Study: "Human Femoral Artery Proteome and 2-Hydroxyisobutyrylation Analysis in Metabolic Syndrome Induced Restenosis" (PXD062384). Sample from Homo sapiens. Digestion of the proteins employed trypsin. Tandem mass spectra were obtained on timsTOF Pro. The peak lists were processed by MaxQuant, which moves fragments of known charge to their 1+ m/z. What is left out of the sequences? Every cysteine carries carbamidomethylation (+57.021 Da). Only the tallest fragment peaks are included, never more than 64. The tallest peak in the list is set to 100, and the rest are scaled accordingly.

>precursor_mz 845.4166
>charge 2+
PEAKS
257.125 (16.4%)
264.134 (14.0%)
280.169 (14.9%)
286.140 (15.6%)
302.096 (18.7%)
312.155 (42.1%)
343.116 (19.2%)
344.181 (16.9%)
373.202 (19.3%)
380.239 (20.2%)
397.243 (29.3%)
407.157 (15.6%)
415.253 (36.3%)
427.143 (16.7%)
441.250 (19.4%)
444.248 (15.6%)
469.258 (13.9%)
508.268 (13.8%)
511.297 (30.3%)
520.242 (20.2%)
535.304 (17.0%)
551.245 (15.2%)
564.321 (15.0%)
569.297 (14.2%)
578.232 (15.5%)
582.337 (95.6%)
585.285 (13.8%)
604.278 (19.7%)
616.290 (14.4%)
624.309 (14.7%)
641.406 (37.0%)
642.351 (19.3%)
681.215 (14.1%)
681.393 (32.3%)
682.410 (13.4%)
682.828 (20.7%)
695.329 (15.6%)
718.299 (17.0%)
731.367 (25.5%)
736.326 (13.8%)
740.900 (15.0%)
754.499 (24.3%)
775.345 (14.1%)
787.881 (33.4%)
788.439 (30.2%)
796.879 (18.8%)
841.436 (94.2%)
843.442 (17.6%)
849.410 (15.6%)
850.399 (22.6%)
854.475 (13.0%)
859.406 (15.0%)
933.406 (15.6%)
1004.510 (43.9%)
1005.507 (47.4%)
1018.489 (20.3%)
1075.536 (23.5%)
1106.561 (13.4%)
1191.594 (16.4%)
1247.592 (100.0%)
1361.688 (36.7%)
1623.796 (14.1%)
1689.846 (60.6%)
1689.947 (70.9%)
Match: VETIGDAYCVAGGLHK
Probability correct: 0.99
Mods: only the fixed ones; Formula: C73H116N20O24S; Bond coverage: 8 of 15; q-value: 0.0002; Precursor neutral mass: 1688.819 Da; Order not fixed by the main ion series: V1-E2, T3-I4, G5-D6, G12-K16
Ions assigned: 511.297 y5; 582.337 y6; 681.393 y7; 841.436 y8; 1004.510 y9; 1075.536 y10; 1247.592 y12; 731.367 y14 2+; 849.410 b8; 312.155 b3-H2O; 286.140 int IGD; 344.181 int ETI; 407.157 int GDAY; 1005.507 y9 isotope